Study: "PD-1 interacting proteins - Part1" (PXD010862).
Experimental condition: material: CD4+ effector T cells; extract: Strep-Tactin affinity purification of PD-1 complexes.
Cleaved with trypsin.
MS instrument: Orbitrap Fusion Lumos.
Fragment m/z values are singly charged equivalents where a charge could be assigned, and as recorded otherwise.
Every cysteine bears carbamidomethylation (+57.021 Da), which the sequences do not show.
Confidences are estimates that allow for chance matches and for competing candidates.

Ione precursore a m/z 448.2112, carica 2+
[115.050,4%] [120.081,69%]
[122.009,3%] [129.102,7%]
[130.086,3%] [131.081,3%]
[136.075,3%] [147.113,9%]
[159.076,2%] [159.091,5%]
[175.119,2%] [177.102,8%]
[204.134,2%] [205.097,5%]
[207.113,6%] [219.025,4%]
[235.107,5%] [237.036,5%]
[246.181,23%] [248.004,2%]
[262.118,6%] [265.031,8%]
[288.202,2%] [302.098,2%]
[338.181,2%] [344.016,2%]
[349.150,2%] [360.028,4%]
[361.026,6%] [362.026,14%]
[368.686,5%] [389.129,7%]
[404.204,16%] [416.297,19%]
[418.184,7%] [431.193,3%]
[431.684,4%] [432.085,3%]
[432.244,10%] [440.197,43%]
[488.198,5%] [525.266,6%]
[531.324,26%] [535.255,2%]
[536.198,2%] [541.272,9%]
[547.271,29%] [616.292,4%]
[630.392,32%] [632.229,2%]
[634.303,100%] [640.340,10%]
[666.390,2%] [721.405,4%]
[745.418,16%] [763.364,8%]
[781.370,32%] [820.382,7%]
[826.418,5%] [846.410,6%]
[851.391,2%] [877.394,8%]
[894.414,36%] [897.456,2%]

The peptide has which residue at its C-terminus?
That is lysine (K).

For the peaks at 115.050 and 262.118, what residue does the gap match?
Spacing 147.068 -> phenylalanine (F), residue mass 147.068.

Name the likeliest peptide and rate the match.
1) GGFSDADVK (0.99)

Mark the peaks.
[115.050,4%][b2] [120.081,69%][Imm-F]
[122.009,3%][unassigned] [129.102,7%][y1-H2O]
[130.086,3%][y1-NH3] [131.081,3%][unassigned]
[136.075,3%][unassigned] [147.113,9%][y1]
[159.076,2%][unassigned] [159.091,5%][unassigned]
[175.119,2%][unassigned] [177.102,8%][internal-GF-CO]
[204.134,2%][unassigned] [205.097,5%][internal-GF]
[207.113,6%][internal-FS-CO] [219.025,4%][unassigned]
[235.107,5%][internal-FS] [237.036,5%][unassigned]
[246.181,23%][y2] [248.004,2%][unassigned]
[262.118,6%][b3] [265.031,8%][unassigned]
[288.202,2%][unassigned] [302.098,2%][internal-DAD]
[338.181,2%][unassigned] [344.016,2%][unassigned]
[349.150,2%][b4] [360.028,4%][unassigned]
[361.026,6%][unassigned] [362.026,14%][unassigned]
[368.686,5%][unassigned] [389.129,7%][internal-SDAD]
[404.204,16%][unassigned] [416.297,19%][unassigned]
[418.184,7%][unassigned] [431.193,3%][unassigned]
[431.684,4%][unassigned] [432.085,3%][unassigned]
[432.244,10%][y4] [440.197,43%][unassigned]
[488.198,5%][unassigned] [525.266,6%][unassigned]
[531.324,26%][unassigned] [535.255,2%][unassigned]
[536.198,2%][unassigned] [541.272,9%][unassigned]
[547.271,29%][y5] [616.292,4%][y6-H2O]
[630.392,32%][unassigned] [632.229,2%][b7-H2O]
[634.303,100%][y6] [640.340,10%][unassigned]
[666.390,2%][unassigned] [721.405,4%][unassigned]
[745.418,16%][unassigned] [763.364,8%][y7-H2O]
[781.370,32%][y7] [820.382,7%][y8-H2O]
[826.418,5%][unassigned] [846.410,6%][unassigned]
[851.391,2%][unassigned] [877.394,8%][unassigned]
[894.414,36%][unassigned] [897.456,2%][unassigned]

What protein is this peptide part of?
Thyroid hormone receptor-associated protein 3 (Thrap3, Q569Z6), residues 376 to 384.

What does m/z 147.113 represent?
Assignment for m/z 147.113: y1, i.e. the last residue (K), charge 1+.

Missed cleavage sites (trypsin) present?
Zero.

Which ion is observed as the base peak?
m/z 634.303: y6, the last 6 residues (SDADVK), charge 1+.